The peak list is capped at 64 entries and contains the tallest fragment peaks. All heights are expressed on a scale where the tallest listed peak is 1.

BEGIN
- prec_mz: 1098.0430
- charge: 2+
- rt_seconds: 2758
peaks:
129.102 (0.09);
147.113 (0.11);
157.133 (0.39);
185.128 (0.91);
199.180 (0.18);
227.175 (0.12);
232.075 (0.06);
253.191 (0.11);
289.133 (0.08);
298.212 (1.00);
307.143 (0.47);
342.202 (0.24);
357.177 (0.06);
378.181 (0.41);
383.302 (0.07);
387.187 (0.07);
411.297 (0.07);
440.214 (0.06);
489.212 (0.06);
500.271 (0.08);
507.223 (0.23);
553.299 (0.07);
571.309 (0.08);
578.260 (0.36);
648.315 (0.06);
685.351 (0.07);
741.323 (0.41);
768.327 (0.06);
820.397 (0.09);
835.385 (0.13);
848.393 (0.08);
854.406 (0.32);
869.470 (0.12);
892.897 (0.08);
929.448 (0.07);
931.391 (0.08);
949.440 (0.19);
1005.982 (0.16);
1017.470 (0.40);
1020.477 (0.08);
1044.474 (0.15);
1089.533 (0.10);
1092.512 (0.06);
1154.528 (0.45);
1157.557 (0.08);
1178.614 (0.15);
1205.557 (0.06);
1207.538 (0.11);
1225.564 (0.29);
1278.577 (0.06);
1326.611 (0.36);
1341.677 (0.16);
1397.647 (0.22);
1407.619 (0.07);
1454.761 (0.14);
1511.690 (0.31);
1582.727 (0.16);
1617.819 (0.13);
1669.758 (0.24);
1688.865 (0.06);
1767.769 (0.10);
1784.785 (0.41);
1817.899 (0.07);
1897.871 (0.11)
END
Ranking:
  AILIDSANATAHYLYAEAC(+57.02)K (prob. 99%)
PTMs: carbamidomethylation on C19
Share of listed intensity explained: 86%
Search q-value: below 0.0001
Precursor neutral mass: 2194.071 Da
Order not shown by the fragments: A1-I2
Peak labels:
mz,ion
147.113,y1
307.143,y2
378.181,y3
507.223,y4
578.260,y5
741.323,y6
854.406,y7
1017.470,y8
1154.528,y9
1225.564,y10
1326.611,y11
1397.647,y12
1511.690,y13
1582.727,y14
1669.758,y15
835.385,y15^2+
1784.785,y16
892.897,y16^2+
1897.871,y17
949.440,y17^2+
1005.982,y18^2+
185.128,b2
298.212,b3
411.297,b4
869.470,b9
1178.614,b12
1341.677,b13
1454.761,b14
1617.819,b15
1688.865,b16
1817.899,b17
129.102,y1-H2O
289.133,y2-H2O
489.212,y4-H2O
1767.769,y16-NH3
157.133,a2
383.302,a4
1089.533,parent-NH3^2+
199.180,IL-CO internal
227.175,IL internal
232.075,AC(+57.02) internal
342.202,LID internal
387.187,IDSA internal
440.214,YLY internal

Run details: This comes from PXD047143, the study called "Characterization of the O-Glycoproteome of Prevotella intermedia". Derived from Prevotella intermedia ATCC 25611 = DSM 20706. Experimental condition: strain: ATCC 25611. The proteins underwent trypsin digestion. Acquired on Orbitrap Fusion Lumos.